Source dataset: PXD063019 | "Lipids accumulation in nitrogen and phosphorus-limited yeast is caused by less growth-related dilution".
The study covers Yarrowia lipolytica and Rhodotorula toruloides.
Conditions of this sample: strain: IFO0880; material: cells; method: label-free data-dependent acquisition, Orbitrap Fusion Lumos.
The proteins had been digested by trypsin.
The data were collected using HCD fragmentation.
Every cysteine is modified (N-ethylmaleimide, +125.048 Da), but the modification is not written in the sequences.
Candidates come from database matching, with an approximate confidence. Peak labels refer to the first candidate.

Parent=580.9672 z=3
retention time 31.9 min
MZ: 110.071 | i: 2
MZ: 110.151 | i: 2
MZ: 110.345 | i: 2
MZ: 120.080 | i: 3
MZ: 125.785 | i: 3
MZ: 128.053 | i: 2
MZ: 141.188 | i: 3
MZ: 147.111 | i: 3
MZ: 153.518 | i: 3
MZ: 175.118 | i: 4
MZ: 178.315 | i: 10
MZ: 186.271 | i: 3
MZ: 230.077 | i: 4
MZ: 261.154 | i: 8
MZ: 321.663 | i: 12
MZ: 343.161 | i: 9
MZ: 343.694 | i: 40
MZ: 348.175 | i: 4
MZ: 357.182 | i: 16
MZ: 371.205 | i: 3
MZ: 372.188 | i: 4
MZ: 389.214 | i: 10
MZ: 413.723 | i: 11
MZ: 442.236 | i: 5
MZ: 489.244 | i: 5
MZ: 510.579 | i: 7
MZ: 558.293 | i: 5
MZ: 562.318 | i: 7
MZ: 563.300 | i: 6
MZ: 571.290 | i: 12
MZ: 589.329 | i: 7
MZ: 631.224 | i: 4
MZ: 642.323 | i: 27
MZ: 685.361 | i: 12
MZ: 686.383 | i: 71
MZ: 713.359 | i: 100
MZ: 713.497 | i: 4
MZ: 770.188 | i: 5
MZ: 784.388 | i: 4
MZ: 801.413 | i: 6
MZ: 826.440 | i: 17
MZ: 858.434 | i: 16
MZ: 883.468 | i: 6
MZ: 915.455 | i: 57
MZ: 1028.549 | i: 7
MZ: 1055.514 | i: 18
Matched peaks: y1 = 147.11, y2 = 261.15, y3 = 389.21, y5 = 589.33, y6 = 686.38, y6++ = 343.69, y7 = 801.41, y8 = 858.43, y9 = 915.46, y10 = 1028.55, b4 = 442.24, b5 = 571.29, b6 = 642.32, b6++ = 321.66, b7 = 713.36, b7++ = 357.18, b8 = 826.44, b8++ = 413.72, b9 = 883.47, b11 = 1055.51, y3-H2O = 371.21, y3-NH3 = 372.19, y7-NH3 = 784.39, b7-H2O++ = 348.18, a7 = 685.36, internal GGD = 230.08, internal LGGD = 343.16
Peptide: SRPTEAALGGDPSIQNK
Probability: 99%
Next best: none
PTMs: none | Chemical formula: C72H121N23O27 | Precursor error: -0.3 ppm | Explained intensity: 86% | Bonds covered: 12 of 16 | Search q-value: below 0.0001 | Measured neutral mass: 1739.880 Da | Cleavage: one end was not made by the enzyme | Residues the ladder does not order: S1-T4, S13-I14